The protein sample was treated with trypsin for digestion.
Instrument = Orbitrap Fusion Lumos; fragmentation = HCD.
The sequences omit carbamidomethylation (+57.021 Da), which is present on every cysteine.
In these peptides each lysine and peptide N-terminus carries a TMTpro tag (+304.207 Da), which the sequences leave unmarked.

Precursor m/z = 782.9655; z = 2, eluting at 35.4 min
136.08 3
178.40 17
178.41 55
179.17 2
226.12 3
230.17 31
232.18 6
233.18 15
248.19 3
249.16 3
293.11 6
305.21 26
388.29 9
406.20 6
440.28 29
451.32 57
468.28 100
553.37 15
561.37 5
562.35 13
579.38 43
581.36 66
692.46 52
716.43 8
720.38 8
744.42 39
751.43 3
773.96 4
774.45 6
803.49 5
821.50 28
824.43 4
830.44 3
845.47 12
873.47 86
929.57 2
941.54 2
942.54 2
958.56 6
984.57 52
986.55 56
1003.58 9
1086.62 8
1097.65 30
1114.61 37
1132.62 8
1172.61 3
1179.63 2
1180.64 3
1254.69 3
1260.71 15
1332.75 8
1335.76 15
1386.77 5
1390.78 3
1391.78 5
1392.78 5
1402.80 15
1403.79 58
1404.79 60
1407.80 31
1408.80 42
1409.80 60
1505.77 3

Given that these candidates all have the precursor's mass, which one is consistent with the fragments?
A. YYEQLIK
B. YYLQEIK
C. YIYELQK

C, peptide YIYELQK. Matched ions (b and y): 4 for A, 6 for B and 12 for C.

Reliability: secure
Ions assigned:
136.08  immonium Y
293.11  internal YE
305.21  whole tag
406.20  internal IYE
440.28  a(1)
451.32  y(1)
468.28  b(1)
553.37  a(2)
561.37  y(2)-H2O
562.35  y(2)-NH3
579.38  y(2)
581.36  b(2)
692.46  y(3)
716.43  a(3)
744.42  b(3)
773.96  precursor-H2O^2
774.45  precursor-NH3^2
803.49  y(4)-H2O
821.50  y(4)
845.47  a(4)
873.47  b(4)
958.56  a(5)
984.57  y(5)
986.55  b(5)
1086.62  a(6)
1097.65  y(6)
1114.61  b(6)